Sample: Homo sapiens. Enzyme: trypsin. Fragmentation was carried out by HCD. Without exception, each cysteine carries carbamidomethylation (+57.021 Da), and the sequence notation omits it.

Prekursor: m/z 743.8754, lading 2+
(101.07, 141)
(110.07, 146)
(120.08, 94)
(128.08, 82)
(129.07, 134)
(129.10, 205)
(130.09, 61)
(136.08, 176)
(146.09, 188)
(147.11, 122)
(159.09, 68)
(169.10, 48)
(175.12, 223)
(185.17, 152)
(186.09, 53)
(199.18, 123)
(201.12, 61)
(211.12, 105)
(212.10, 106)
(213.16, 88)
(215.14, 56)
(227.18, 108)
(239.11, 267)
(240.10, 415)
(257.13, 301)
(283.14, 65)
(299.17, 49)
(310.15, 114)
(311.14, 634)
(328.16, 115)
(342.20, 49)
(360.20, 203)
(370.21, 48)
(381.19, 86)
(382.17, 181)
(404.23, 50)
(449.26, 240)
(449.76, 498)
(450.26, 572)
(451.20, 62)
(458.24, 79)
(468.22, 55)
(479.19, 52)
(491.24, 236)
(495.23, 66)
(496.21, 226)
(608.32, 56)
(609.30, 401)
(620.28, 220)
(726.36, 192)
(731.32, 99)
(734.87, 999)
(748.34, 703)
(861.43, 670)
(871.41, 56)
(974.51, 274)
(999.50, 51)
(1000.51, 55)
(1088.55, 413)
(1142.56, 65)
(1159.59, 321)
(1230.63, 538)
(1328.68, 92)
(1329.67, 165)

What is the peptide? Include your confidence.
QQAANLIQEMGQR - almost certain, 99%

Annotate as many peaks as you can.
101.07 = a1, 175.12 = y1, 186.09 = AN internal, 199.18 = LI-CO internal, 227.18 = LI internal, 239.11 = b2-H2O, 240.10 = b2-NH3, 257.13 = b2, 299.17 = ANL internal, 310.15 = b3-H2O, 311.14 = b3-NH3, 328.16 = b3, 360.20 = y3, 370.21 = AANL internal, 381.19 = b4-H2O, 382.17 = b4-NH3, 491.24 = y4, 495.23 = b5-H2O, 496.21 = b5-NH3, 608.32 = b6-H2O, 609.30 = b6-NH3, 620.28 = y5, 731.32 = y6-NH3, 734.87 = p-H2O++, 748.34 = y6, 861.43 = y7, 974.51 = y8, 1088.55 = y9, 1142.56 = y10-NH3, 1159.59 = y10, 1230.63 = y11

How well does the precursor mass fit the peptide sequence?
Theory gives m/z 743.8752; the error is then +0.3 ppm.

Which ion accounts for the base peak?
What appears at m/z 734.87 is p-H2O++, namely the whole peptide after loss of water.

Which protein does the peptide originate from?
Cyclin-T2 (CCNT2, O60583), residues 38 to 50.